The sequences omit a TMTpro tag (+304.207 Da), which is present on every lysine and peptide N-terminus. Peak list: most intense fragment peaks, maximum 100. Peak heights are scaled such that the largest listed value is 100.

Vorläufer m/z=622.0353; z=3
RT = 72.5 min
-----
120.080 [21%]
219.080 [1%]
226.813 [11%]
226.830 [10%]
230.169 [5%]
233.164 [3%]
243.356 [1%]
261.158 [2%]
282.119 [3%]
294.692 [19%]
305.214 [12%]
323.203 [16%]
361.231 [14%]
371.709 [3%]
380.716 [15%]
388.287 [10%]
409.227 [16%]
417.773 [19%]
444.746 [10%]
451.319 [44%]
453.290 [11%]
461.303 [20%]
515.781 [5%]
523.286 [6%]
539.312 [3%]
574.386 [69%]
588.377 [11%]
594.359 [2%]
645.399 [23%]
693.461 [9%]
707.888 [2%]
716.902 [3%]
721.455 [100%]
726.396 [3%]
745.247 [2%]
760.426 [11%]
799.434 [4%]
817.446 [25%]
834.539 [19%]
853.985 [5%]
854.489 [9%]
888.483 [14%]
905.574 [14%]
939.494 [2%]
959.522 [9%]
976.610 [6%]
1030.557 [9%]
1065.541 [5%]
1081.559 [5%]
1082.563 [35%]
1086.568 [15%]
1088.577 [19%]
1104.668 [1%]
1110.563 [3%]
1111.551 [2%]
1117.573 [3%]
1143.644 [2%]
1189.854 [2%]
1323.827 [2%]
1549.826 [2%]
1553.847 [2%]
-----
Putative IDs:
#1 GVLFIAAAGN[+0.9840]GHK (confidence 0.99)
Bond coverage: 11 of 12
Source protein: Protease (Bd3087, Q6MIR3)
Species: Bdellovibrio bacteriovorus
Neutral mass: 1863.084 Da
Order not shown by the fragments: G1-V2
Ion assignments: 721.455 is b4; 574.386 is b3; 451.319 is y1; 817.446 is y5; 645.399 is y3; 120.080 is Imm-F; 461.303 is b2; 834.539 is b5; 294.692 is y2++; 323.203 is y3++; 409.227 is y5++; 380.716 is y4++; 888.483 is y6; 905.574 is b6; 305.214 is whole tag; 588.377 is y2; 760.426 is y4; 444.746 is y6++; 693.461 is a4; 1030.557 is y8; 959.522 is y7; 976.610 is b7; 515.781 is y8++; 233.164 is int LF-CO; 1143.644 is y9; 261.158 is int LF; 1104.668 is b9

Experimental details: Digestion enzyme: trypsin. These spectra were measured on Orbitrap Fusion Lumos.